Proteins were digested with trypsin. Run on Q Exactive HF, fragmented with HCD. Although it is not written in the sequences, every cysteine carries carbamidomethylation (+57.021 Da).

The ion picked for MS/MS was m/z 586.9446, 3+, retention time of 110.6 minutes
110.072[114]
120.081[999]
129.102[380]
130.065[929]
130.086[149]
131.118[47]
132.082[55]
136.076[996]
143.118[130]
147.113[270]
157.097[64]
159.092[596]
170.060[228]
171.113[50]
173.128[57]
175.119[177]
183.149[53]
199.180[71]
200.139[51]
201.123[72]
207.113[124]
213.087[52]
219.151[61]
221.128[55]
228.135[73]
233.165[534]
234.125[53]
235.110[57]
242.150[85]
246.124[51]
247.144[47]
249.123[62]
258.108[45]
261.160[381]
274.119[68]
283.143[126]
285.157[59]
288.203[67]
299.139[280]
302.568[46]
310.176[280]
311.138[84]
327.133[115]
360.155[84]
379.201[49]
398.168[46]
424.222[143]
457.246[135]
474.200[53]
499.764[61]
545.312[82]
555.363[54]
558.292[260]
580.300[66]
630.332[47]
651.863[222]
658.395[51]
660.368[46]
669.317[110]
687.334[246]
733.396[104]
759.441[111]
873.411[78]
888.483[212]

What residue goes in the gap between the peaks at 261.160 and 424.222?
A gap of 163.062 fits tyrosine (Y), residue mass 163.063.

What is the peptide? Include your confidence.
  LFYYANNWETFYK (near certain)

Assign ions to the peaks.
120.08 = immonium F | 129.10 = y1-H2O | 130.09 = y1-NH3 | 136.08 = immonium Y | 147.11 = y1 | 159.09 = immonium W | 207.11 = int YA-CO | 221.13 = int TF-CO | 233.17 = a2 | 235.11 = int YA | 249.12 = int TF | 261.16 = b2 | 283.14 = int FY-CO | 299.14 = int YY-CO | 310.18 = y2 | 311.14 = int FY | 327.13 = int YY | 398.17 = int YYA | 424.22 = b3 | 457.25 = y3 | 474.20 = int FYY | 558.29 = y4 | 687.33 = y5 | 873.41 = y6

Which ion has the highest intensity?
The peak at m/z 120.081 is assigned to immonium F, which represents the immonium ion of phenylalanine.

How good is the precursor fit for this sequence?
Error in ppm: +1.7 (calculated m/z 586.9436).

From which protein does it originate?
Uncharacterized protein (GEV33_014427, A0A8J6H608), residues 108 to 120; it is shared, with other genes numbering 1.